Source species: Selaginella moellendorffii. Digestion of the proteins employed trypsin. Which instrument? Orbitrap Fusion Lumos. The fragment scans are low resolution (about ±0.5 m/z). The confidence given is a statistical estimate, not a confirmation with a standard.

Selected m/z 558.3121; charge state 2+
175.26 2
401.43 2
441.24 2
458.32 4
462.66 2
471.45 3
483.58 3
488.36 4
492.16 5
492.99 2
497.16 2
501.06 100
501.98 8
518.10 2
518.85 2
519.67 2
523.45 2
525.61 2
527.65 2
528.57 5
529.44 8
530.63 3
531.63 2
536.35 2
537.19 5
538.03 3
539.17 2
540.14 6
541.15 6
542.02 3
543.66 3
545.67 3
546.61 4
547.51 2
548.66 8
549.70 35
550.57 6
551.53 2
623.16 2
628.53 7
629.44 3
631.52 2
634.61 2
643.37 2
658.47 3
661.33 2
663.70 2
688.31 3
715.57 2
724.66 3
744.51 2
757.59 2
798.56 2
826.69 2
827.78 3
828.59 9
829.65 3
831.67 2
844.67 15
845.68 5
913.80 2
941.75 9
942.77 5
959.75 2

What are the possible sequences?
DRSEVAGLLR, confident, 99%

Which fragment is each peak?
* 175.26 = y1
* 401.43 = y3
* 458.32 = y4
* 488.36 = b4
* 501.06 = y9(2+)
* 529.44 = y5
* 530.63 = y5 isotope
* 549.70 = precursor-H2O(2+)
* 628.53 = y6
* 629.44 = y6 isotope
* 658.47 = b6
* 715.57 = b7
* 828.59 = b8
* 829.65 = b8 isotope
* 844.67 = y8
* 845.68 = y8 isotope
* 941.75 = b9
* 942.77 = b9 isotope